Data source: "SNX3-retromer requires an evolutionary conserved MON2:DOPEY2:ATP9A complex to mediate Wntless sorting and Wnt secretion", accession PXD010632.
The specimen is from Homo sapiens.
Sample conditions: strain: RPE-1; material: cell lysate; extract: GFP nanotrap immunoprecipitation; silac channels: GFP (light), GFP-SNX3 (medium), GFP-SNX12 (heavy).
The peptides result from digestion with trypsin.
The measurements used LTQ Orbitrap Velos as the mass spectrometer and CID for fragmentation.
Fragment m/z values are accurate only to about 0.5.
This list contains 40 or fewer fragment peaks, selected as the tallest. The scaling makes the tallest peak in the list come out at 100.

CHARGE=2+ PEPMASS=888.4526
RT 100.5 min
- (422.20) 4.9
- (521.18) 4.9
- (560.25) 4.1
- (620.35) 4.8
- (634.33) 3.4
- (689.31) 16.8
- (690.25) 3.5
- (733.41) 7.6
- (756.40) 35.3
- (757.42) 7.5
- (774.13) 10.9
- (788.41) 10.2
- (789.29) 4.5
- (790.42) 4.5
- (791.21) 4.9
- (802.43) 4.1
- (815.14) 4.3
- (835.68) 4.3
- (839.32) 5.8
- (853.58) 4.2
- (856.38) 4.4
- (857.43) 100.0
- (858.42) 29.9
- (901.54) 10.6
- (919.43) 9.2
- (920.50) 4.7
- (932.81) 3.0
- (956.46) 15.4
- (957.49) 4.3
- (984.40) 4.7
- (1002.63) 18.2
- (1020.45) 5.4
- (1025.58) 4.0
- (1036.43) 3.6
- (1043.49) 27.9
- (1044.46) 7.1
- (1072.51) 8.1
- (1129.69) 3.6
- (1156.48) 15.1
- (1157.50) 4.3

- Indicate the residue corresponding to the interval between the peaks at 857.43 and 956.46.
  The gap comes to 99.03. The residue that fits is valine (V), residue mass 99.07.

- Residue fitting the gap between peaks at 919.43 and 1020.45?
  Here the gap is 101.02, a match for threonine (T) with its residue mass of 101.05.

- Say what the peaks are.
  y7 756.40 | y8 857.43 | y9 956.46 | y10 1043.49 | y11 1156.48 | b4 521.18 | b5 620.35 | b6 733.41 | b8 919.43 | b9 1020.45 | y10-H2O 1025.58 | b7-H2O 802.43 | b8-H2O 901.54 | b9-H2O 1002.63 | y8 M+1 858.42 | b8 M+1 920.50 | y9 M+1 957.49 | y10 M+1 1044.46 | y11 M+1 1157.50

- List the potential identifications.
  {"VYEEVLSVTPNDGFAK(+8)": "high, 99%"}

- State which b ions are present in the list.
  b4, b5, b6, b8 and b9.